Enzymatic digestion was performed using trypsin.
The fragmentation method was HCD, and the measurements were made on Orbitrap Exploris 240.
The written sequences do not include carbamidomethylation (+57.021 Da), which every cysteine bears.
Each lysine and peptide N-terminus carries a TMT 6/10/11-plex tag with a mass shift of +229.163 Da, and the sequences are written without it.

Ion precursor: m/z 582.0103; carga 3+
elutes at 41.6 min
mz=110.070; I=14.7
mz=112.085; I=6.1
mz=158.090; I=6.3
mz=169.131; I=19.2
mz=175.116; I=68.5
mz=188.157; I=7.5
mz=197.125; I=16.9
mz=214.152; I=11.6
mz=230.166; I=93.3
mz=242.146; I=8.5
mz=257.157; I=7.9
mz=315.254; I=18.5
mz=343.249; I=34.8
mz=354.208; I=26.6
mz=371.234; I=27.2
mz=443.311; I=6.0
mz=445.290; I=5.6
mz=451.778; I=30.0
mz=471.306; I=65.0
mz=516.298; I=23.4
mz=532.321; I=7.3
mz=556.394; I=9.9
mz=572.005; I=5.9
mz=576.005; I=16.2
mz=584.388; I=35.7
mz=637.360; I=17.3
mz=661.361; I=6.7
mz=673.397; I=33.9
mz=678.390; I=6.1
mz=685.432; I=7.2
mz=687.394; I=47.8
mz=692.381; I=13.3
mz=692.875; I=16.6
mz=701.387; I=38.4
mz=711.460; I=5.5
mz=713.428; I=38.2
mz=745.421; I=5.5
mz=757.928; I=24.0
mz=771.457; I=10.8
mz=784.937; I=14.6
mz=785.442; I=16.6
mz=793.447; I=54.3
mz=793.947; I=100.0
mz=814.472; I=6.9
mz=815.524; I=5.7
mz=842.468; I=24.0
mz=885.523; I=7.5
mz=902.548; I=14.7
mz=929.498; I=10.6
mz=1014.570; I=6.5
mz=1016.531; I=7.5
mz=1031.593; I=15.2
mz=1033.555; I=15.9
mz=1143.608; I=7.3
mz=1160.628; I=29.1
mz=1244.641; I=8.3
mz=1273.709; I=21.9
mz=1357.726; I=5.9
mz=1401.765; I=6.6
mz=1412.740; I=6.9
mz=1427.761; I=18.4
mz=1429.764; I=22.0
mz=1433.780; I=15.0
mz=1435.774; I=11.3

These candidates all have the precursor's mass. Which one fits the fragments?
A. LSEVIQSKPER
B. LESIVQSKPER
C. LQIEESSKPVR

Answer: C (LQIEESSKPVR). Matched ions (b and y): 4 for A, 4 for B and 20 for C.

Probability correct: 99%
Peak annotations: 112.085: imm(R-NH3); 158.090: y1-NH3; 169.131: internal PV-CO; 175.116: y1; 197.125: internal PV; 214.152: internal QI-CO; 230.166: whole tag; 242.146: internal QI; 257.157: y2-NH3; 315.254: a1; 343.249: b1; 354.208: y3-NH3; 371.234: y3; 443.311: a2; 445.290: internal SK; 451.778: y6^2+; 471.306: b2; 516.298: y7^2+; 532.321: internal SSK; 556.394: a3; 576.005: precursor-H2O^3+; 584.388: b3; 637.360: y9^2+; 661.361: internal ESSK; 678.390: b8-H2O^2+; 685.432: a4; 687.394: b8^2+; 692.381: y10-H2O^2+; 692.875: y10-NH3^2+; 701.387: y10^2+; 711.460: y4-NH3; 713.428: b4; 814.472: a5; 815.524: y5; 842.468: b5; 885.523: y6-NH3; 902.548: y6; 929.498: b6; 1014.570: y7-NH3; 1016.531: b7; 1031.593: y7; 1143.608: y8-NH3; 1160.628: y8; 1273.709: y9; 1401.765: y10